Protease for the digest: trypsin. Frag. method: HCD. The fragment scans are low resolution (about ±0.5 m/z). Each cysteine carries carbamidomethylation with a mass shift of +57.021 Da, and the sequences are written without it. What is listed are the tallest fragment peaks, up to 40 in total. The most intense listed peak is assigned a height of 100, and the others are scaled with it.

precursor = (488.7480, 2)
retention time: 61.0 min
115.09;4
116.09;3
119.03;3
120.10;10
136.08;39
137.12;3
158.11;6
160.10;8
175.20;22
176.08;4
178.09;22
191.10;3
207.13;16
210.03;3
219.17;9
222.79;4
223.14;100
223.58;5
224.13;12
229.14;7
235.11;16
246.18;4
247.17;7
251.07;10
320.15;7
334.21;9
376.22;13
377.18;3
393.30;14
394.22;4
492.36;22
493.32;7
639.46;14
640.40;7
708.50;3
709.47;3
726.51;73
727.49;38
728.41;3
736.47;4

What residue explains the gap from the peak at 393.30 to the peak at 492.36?
It works out to 99.06, which fits valine (V) (residue mass 99.07).

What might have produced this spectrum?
{"SYSFVFAR": "high"}

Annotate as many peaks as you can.
- imm. F, 120.10
- imm. Y, 136.08
- y(1)-NH3, 158.11
- y(1), 175.20
- a(2), 223.14
- y(2)-NH3, 229.14
- y(2), 246.18
- b(2), 251.07
- b(3)-H2O, 320.15
- y(3)-NH3, 376.22
- y(3)-NH3 iso1, 377.18
- y(3), 393.30
- y(3) iso1, 394.22
- y(4), 492.36
- y(4) iso1, 493.32
- y(5), 639.46
- y(5) iso1, 640.40
- y(6)-H2O, 708.50
- y(6)-NH3, 709.47
- y(6), 726.51
- y(6) iso1, 727.49

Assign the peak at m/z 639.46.
The peak at m/z 639.46 is y(5): the last 5 residues (FVFAR), charge 1+.